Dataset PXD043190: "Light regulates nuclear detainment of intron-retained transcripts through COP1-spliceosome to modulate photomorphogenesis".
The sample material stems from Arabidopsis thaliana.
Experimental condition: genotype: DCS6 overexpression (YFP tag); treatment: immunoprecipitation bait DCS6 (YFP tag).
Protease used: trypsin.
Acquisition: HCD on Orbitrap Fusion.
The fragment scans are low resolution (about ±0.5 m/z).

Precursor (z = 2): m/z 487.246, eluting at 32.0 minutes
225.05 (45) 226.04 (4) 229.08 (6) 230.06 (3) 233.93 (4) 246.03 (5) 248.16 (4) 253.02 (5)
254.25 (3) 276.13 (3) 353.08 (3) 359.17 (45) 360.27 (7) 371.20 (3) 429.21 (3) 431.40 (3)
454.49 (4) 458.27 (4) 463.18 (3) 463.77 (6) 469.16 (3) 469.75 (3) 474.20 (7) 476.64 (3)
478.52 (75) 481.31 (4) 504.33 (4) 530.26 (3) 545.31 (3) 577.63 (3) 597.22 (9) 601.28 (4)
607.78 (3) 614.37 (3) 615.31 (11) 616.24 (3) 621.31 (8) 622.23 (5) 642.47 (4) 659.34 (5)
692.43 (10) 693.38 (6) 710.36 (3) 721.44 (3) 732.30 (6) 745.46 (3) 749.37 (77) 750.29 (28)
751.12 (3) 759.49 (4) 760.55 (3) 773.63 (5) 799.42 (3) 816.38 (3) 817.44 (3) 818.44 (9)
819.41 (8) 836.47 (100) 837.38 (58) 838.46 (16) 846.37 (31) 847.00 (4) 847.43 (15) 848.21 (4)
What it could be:
1. HSGAFDLAR, 0.99
Modified residues: none
Calculated monoisotopic mass: 972.4777 Da
Bond coverage: 7 of 8
Measured neutral mass: 972.477 Da
Stretches of unproven order: L7-A8
Peak assignments:
mz,ion
359.17,y3
474.20,y4
621.31,y5
692.43,y6
749.37,y7
836.47,y8
225.05,b2
353.08,b4
615.31,b6
799.42,b8
732.30,y7-NH3
818.44,y8-H2O
597.22,b6-H2O
710.36,b7-H2O
478.52,parent-H2O^2
360.27,y3+i
616.24,b6+i
750.29,y7+i
837.38,y8+i